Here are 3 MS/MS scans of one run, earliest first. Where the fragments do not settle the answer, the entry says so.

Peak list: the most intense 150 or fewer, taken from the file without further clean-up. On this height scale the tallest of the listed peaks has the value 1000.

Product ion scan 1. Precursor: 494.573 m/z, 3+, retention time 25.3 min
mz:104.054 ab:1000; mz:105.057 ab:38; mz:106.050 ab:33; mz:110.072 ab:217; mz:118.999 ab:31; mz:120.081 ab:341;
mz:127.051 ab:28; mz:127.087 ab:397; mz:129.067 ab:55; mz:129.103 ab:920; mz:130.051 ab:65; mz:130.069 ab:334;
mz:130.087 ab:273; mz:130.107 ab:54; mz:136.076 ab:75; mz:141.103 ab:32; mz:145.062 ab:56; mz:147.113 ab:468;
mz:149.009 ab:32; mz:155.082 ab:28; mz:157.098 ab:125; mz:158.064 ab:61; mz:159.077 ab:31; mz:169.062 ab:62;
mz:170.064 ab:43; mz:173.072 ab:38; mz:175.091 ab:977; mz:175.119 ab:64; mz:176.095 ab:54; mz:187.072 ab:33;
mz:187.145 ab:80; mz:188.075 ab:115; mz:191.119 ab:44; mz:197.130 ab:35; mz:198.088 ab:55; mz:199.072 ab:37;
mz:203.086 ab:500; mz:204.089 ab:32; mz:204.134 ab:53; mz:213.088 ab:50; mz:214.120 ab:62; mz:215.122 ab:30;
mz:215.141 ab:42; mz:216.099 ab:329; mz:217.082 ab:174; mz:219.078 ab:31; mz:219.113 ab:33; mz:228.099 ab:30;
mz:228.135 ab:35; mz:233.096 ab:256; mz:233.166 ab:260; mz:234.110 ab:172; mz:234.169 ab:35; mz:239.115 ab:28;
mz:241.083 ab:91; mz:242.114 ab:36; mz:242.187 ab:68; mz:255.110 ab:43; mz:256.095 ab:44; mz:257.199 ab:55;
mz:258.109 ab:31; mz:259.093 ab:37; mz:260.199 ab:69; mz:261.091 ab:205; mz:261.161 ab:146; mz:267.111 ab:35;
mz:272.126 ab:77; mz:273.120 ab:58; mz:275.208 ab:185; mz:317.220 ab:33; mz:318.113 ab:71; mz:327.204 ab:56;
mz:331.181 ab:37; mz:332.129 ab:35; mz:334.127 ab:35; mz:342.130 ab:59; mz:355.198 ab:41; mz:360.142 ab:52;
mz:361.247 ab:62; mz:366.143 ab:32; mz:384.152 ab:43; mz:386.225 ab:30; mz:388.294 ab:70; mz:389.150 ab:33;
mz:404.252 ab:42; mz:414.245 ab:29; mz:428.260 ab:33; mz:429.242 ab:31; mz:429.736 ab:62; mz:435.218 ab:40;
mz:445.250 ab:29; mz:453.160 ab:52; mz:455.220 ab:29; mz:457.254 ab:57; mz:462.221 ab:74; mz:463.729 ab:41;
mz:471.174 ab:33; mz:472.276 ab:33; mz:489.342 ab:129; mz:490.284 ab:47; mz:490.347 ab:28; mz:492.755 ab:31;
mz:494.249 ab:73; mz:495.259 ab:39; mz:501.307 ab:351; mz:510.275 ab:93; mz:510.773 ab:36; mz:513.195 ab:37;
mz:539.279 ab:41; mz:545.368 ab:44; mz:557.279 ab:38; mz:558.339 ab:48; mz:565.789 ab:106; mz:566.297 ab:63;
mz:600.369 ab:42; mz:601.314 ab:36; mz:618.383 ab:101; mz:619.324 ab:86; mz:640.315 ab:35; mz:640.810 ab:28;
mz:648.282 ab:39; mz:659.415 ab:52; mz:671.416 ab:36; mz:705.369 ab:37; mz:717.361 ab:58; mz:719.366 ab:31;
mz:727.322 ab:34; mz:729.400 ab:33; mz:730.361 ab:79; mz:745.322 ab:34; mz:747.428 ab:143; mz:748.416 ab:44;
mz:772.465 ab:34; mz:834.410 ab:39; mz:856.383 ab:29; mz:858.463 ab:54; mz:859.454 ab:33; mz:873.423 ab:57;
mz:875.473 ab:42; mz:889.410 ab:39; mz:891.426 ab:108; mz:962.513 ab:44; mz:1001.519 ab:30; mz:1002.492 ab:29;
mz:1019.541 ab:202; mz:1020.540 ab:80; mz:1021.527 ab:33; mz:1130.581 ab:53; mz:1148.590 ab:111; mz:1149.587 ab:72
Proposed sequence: no peptide assigned

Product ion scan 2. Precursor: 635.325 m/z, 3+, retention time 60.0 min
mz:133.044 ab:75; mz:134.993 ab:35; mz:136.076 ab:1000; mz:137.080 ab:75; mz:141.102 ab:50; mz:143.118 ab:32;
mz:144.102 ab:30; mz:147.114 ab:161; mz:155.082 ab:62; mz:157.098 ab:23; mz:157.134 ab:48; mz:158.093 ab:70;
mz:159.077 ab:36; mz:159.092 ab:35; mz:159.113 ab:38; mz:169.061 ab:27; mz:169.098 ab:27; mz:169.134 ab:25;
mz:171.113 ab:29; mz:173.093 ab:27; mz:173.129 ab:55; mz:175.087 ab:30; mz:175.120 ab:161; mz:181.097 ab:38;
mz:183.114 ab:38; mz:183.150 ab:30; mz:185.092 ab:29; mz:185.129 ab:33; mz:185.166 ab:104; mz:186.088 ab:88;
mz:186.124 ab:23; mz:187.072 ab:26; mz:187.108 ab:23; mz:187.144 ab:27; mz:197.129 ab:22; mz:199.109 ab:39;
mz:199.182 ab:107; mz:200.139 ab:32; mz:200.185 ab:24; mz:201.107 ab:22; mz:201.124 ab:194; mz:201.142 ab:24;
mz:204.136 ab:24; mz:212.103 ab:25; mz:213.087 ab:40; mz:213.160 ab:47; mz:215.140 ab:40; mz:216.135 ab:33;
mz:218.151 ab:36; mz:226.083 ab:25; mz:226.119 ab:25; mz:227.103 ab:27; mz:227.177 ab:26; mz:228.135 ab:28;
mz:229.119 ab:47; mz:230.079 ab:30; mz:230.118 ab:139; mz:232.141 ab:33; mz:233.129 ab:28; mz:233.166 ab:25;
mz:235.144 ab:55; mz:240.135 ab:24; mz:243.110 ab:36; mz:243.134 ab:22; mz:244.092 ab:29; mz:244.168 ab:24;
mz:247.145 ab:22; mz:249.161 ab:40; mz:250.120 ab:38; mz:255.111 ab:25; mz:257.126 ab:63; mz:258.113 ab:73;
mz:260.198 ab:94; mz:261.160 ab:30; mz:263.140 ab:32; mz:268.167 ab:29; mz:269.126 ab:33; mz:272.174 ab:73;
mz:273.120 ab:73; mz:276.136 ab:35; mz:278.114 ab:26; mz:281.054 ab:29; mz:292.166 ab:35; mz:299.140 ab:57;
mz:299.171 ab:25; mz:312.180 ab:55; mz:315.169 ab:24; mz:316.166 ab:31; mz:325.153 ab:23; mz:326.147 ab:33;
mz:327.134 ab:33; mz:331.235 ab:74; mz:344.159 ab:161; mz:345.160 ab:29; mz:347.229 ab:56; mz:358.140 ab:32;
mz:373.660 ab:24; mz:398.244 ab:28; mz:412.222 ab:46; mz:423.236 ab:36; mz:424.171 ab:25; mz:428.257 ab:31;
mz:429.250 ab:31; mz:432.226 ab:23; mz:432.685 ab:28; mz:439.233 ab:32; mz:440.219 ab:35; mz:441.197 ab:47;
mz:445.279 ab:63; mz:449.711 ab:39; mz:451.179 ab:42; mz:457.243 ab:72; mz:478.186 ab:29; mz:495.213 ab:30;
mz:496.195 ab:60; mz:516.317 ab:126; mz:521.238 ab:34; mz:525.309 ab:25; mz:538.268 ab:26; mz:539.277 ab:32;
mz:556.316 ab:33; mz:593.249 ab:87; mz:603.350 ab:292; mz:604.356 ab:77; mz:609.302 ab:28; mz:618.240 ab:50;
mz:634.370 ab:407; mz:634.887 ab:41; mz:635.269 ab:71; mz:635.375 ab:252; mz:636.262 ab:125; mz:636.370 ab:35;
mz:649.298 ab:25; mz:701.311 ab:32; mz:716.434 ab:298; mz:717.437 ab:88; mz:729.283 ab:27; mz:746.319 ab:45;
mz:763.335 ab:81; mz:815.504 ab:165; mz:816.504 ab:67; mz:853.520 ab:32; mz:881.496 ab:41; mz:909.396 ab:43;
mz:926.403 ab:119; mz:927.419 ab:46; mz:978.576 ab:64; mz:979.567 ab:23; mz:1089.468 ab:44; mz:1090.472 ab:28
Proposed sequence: YKDNQNYYVLSANALK, probability 0.99
Calculated mass: 1902.9476 Da
Share of listed intensity explained: 39%
Bond coverage: 13 of 15
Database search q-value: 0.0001
Order not shown by the fragments: Y1-K2, D3-N4
Ions assigned:
136.076  immonium Y
137.080  immonium Y M+1
147.114  y1
255.111  int. SAN-H2O
257.126  int. ANA
260.198  y2
273.120  int. SAN
292.166  b2
299.171  int. NAL
325.153  b5++
331.235  y3
344.159  int. SANA
345.160  int. SANA M+1
358.140  int. DNQ
373.660  b6-NH3++
428.257  y4-NH3
445.279  y4
516.317  y5
521.238  b4
603.350  y6
604.356  y6 M+1
649.298  b5
716.434  y7
717.437  y7 M+1
746.319  b6-NH3
763.335  b6
815.504  y8
816.504  y8 M+1
926.403  b7
978.576  y9
1089.468  b8
1090.472  b8 M+1

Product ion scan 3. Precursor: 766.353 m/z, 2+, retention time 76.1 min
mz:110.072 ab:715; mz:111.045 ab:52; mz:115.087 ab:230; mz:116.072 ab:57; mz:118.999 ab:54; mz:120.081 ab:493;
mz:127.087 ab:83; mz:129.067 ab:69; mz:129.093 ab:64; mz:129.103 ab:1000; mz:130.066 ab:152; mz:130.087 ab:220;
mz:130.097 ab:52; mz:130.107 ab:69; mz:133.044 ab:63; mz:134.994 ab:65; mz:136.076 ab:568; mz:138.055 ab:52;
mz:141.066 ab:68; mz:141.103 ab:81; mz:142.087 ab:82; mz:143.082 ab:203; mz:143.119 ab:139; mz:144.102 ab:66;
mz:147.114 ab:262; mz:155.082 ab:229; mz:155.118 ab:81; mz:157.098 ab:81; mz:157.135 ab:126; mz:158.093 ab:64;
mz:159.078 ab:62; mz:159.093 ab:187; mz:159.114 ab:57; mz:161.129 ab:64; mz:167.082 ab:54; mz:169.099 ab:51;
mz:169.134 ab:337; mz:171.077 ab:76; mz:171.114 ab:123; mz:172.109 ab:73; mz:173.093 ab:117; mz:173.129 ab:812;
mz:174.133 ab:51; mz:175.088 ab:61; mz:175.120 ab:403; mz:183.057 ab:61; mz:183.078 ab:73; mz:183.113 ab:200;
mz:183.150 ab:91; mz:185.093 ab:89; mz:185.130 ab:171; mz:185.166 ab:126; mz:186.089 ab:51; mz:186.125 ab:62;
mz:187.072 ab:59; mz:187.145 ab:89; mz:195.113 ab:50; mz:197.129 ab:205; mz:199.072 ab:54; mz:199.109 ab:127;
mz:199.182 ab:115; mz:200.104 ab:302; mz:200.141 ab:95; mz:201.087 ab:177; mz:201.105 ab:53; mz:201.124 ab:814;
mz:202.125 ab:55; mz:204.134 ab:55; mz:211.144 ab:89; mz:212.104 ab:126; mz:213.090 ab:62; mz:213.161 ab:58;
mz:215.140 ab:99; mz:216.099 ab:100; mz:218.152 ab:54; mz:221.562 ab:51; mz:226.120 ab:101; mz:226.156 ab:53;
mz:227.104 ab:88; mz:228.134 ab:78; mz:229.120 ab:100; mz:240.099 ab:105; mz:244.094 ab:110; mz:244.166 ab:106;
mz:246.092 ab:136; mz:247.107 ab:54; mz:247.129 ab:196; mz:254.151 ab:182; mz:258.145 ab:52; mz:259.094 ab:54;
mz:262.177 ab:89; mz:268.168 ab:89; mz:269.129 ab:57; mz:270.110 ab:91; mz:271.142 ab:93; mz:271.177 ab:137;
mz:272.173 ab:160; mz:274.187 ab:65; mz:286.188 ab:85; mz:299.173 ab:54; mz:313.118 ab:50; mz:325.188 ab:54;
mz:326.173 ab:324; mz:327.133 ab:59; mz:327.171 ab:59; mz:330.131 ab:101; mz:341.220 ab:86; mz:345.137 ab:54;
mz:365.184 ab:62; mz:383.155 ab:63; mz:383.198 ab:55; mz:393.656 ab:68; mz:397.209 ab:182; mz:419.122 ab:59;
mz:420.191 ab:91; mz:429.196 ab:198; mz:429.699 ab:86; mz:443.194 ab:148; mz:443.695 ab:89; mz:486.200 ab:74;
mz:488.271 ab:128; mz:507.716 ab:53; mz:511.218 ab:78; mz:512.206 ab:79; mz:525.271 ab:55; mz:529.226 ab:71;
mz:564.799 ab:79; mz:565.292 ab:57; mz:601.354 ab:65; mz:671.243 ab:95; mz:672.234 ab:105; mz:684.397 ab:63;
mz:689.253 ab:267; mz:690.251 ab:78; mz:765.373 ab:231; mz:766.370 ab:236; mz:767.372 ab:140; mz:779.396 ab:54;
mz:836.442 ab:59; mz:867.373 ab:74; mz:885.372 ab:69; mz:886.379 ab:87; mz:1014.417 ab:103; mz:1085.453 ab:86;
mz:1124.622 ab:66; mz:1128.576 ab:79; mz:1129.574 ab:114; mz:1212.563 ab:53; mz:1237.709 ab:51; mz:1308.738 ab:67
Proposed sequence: QAAEEC[Carbamidomethyl]PVEAISLD, probability 0.90
Calculated mass: 1530.6872 Da
Share of listed intensity explained: 11%
Bond coverage: 8 of 13
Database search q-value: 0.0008
Species: Kuenenia stuttgartiensis
Order not shown by the fragments: Q1-A2, P7-V8, I11-S12, L13-D14
Ions assigned:
133.044  immonium C(cam)
172.109  a2
183.078  b2-NH3
200.104  b2
201.105  b2 M+1
229.120  y2-H2O
247.129  y2
271.142  b3
383.155  b4-NH3
511.218  b5-H2O
512.206  b5-NH3
529.226  b5
671.243  b6-H2O
672.234  b6-NH3
689.253  b6
690.251  b6 M+1
867.373  b8-H2O
885.372  b8
1014.417  b9
1085.453  b10

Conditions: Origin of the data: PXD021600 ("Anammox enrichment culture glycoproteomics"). Species in the dataset: Candidatus Kuenenia stuttgartensis and Candidatus Brocadia sapporoensis. Sample conditions: material: enrichment culture biomass. The peptides come from proteins digested with trypsin. Instrument and fragmentation method: Q Exactive, HCD.